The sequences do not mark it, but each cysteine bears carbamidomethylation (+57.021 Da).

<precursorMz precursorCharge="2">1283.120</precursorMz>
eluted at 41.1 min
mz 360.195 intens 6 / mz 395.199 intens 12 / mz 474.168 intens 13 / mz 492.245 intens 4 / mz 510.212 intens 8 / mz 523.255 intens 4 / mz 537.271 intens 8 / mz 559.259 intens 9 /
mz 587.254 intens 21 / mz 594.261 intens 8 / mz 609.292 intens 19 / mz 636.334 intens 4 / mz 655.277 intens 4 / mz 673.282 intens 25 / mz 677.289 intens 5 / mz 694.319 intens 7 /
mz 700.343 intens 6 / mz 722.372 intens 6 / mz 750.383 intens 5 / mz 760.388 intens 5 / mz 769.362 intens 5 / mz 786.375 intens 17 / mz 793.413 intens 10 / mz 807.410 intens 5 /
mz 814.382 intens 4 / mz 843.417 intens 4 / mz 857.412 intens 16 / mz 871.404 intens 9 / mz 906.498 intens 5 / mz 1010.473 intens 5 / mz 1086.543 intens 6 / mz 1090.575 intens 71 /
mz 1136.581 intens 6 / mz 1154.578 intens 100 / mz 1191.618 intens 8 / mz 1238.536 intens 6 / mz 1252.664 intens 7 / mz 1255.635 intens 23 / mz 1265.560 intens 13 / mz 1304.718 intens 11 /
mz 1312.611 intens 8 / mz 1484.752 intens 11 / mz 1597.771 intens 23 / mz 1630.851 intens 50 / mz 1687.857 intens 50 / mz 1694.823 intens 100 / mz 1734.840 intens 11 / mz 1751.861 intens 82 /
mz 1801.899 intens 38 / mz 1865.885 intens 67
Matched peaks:
| m/z | ion |
|---|---|
| 395.199 | y3 |
| 673.282 | y5 |
| 786.375 | y6 |
| 857.412 | y7 |
| 1154.578 | y10 |
| 1255.635 | y11 |
| 1597.771 | y15 |
| 1694.823 | y16 |
| 1751.861 | y17 |
| 1865.885 | y18 |
| 587.254 | b4 |
| 700.343 | b5 |
| 814.382 | b6 |
| 871.404 | b7 |
| 609.292 | y5-CH4SO |
| 655.277 | y5-H2O |
| 722.372 | y6-CH4SO |
| 793.413 | y7-CH4SO |
| 906.498 | y8-CH4SO |
| 1090.575 | y10-CH4SO |
| 1136.581 | y10-H2O |
| 1304.718 | y12-CH4SO |
| 1687.857 | y17-CH4SO |
| 1734.840 | y17-NH3 |
| 1801.899 | y18-CH4SO |
| 360.195 | b3-CH4SO |
| 523.255 | b4-CH4SO |
| 750.383 | b6-CH4SO |
| 807.410 | b7-CH4SO |
| 559.259 | a4 |
| 474.168 | internal YM(+15.99)Y |
Possible peptides:
1) IYM(+15.99)YLNGPGGDLTPSLAIYDTM(+15.99)K: near certain, 99%
Mods: oxidation on M3 and oxidation on M22 | Calculated monoisotopic mass: 2564.2179 Da | Cleavages seen: 11 of 22 | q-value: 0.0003 | Measured neutral mass: 2564.225 Da | Order not fixed by the main ion series: I1-Y4, G9-L12, P14-L16, Y19-D20, T21-K23

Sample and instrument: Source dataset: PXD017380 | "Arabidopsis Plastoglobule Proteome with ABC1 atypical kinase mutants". Derived from Arabidopsis thaliana. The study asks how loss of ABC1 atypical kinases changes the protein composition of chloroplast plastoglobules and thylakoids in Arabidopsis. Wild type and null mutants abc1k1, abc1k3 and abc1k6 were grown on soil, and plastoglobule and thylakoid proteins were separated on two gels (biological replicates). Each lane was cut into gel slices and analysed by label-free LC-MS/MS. Experimental condition: strain: Col-0; time: 2.5 weeks growth; medium: soil, 16 hour photoperiod. Proteins were proteolysed with trypsin. Mass spectrometer: Q Exactive.